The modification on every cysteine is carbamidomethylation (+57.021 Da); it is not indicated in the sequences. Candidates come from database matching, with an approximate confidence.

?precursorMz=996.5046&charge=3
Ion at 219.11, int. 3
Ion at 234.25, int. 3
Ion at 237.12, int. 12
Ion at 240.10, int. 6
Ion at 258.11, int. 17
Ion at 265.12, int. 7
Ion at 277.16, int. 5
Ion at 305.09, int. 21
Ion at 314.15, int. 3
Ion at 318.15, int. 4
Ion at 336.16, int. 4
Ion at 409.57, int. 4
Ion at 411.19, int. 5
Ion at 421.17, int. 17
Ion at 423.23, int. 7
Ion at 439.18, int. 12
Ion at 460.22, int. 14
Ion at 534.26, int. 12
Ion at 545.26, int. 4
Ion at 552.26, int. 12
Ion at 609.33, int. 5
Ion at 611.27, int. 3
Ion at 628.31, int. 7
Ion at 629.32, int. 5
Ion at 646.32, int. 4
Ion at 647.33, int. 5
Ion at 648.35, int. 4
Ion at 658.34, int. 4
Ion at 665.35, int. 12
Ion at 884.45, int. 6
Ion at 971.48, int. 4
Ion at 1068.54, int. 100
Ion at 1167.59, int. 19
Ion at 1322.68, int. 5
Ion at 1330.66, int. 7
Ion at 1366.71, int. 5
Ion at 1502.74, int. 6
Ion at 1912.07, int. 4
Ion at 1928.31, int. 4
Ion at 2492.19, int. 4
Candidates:
* SSTYILITDTNLYATYVPSFQSVFEK | highly likely
Mods: none; Formula: C139H207N29O44; Calculated monoisotopic mass: 2986.4852 Da; Share of listed intensity explained: 74%; Bonds covered: 12 of 25; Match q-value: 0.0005; Species: Sordaria macrospora
Assignments: 423.23: y3 +FEK, 609.33: y5 +SV, 884.45: y7 +FQ, 971.48: y8 +S, 1068.54: y9 +P, 1167.59: y10 +V, 1330.66: y11 +Y, 1502.74: y13 +AT, 439.18: b4, 552.26: b5 +I, 665.35: b6 +L, 1322.68: b12, 258.11: b3-H2O, 421.17: b4-H2O, 534.26: b5-H2O, 647.33: b6-H2O, 237.12: internal TY-CO, 265.12: internal TY, 277.16: internal YI, 460.22: internal PSFQ

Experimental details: Sample species: Sordaria macrospora. Recorded for this sample: genotype: wild type; medium: SWG medium. Protease used: trypsin. Fragment spectra were generated by HCD and measured on Q Exactive HF.